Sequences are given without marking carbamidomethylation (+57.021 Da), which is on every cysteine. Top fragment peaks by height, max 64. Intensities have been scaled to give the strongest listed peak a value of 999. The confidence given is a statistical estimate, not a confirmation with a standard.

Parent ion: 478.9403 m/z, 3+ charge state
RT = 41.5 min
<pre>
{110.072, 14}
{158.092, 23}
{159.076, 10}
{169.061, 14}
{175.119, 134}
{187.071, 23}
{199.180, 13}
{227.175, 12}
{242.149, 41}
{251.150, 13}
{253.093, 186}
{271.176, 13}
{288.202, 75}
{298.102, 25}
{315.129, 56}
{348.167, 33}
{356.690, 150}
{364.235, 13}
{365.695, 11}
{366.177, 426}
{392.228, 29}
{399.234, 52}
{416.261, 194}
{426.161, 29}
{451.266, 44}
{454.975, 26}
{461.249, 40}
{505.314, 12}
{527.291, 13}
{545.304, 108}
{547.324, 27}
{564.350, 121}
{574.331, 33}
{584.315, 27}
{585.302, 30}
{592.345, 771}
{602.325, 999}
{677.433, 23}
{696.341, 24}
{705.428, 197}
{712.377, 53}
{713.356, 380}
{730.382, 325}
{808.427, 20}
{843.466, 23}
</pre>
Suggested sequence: DHLLLLQGEQLR
How sure: 99%
Monoisotopic mass: 1433.7991 Da
Precursor mass error: +0.0 ppm
Matched intensity: 95%
Precursor neutral mass: 1433.799 Da
Identified fragments:
m/z 602.325: y5
m/z 592.345: b5
m/z 366.177: b3
m/z 713.356: y6-NH3
m/z 730.382: y6
m/z 705.428: b6
m/z 416.261: y3
m/z 253.093: b2
m/z 356.690: y6-H2O++
m/z 175.119: y1
m/z 564.350: a5
m/z 545.304: y4
m/z 288.202: y2
m/z 315.129: int QGE
m/z 712.377: y6-H2O
m/z 399.234: y3-NH3
m/z 242.149: int LQ
m/z 461.249: b4-H2O
m/z 574.331: b5-H2O
m/z 348.167: b3-H2O
m/z 585.302: y5-NH3
m/z 584.315: y5-H2O
m/z 843.466: y7
m/z 677.433: a6
m/z 158.092: y1-NH3
m/z 187.071: int GE
m/z 169.061: int GE-H2O
m/z 110.072: immonium H
m/z 527.291: y4-H2O
m/z 251.150: int HL
m/z 271.176: y2-NH3
m/z 199.180: int LL-CO
m/z 364.235: int HLL
m/z 227.175: int LL
m/z 365.695: y6++
m/z 159.076: int GE-CO

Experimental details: The sample originates from Homo sapiens. Method used for fragmentation: HCD.